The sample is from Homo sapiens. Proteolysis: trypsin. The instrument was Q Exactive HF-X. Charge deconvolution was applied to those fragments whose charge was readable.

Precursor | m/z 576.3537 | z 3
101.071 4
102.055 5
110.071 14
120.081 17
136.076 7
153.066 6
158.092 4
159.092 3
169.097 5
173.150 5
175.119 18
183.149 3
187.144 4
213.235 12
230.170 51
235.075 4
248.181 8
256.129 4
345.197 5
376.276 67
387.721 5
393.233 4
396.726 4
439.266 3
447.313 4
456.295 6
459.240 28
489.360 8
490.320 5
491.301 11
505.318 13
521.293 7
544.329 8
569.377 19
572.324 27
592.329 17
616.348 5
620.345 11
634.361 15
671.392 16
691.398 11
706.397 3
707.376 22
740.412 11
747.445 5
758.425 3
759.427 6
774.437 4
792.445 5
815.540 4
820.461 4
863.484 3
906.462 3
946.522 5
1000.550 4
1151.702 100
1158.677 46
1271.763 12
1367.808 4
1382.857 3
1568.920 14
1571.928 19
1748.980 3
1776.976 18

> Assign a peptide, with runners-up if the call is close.
(tmt)-DLK(tmt)VEDIPLAR, confident

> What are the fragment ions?
230.170 = whole tag, 1158.677 = b6, 569.377 = y5, 175.119 = y1, 1271.763 = b7, 456.295 = y4, 345.197 = b1, 102.055 = Imm-E, 158.092 = y1-NH3, 815.540 = b3, 439.266 = y4-NH3, 1382.857 = y10

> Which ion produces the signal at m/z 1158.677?
Peak at m/z 1158.677, assigned b6: the first 6 residues (DLKVED), charge 1+.

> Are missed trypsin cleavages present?
Missed after K3; count 1.

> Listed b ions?
b1, b3, b6 and b7.